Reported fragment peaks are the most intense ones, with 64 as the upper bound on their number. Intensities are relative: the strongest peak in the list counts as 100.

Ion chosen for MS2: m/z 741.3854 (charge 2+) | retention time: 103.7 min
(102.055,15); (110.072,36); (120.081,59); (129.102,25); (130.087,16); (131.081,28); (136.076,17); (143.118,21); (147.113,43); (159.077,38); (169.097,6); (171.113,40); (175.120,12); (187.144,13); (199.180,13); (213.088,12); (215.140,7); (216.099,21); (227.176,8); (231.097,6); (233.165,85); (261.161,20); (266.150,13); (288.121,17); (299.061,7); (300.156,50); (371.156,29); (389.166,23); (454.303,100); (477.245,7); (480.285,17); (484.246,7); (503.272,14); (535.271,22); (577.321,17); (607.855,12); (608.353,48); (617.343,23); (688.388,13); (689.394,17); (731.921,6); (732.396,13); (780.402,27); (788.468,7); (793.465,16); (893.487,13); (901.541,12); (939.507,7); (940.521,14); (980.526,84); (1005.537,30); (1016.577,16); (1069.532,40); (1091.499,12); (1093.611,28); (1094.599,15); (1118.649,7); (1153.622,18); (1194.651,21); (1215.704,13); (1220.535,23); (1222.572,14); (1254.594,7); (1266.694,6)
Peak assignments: 147.11 is y1 +K, 480.29 is y4 +YGI, 617.34 is y5 +H, 780.40 is y6 +Y, 893.49 is y7 +L, 980.53 is y8 +S, 1093.61 is y9 +I, 1194.65 is y10 +T, 159.08 is b2 +SA, 288.12 is b3 +E, 389.17 is b4 +T, 1222.57 is b11, 129.10 is y1-H2O, 130.09 is y1-NH3, 371.16 is b4-H2O, 484.25 is b5-H2O, 131.08 is a2, 102.06 is immonium E, 110.07 is immonium H, 136.08 is immonium Y
Assignment: SAETISLYHYGIK
ID confidence: 0.99
Mods: none
Calculated monoisotopic mass: 1480.7562 Da
Neutral mass: 1480.756 Da
Order not fixed by the main ion series: S1-A2, Y10-G11

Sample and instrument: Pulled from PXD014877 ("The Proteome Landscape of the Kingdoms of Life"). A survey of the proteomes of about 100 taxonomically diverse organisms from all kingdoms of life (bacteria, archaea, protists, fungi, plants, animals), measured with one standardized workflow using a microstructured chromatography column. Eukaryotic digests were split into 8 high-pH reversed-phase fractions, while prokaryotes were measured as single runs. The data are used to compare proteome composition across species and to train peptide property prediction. Conditions of this sample: organism: Gallus gallus; fraction: high-pH fraction 7. The proteins underwent trypsin digestion. Acquired on Q Exactive with HCD.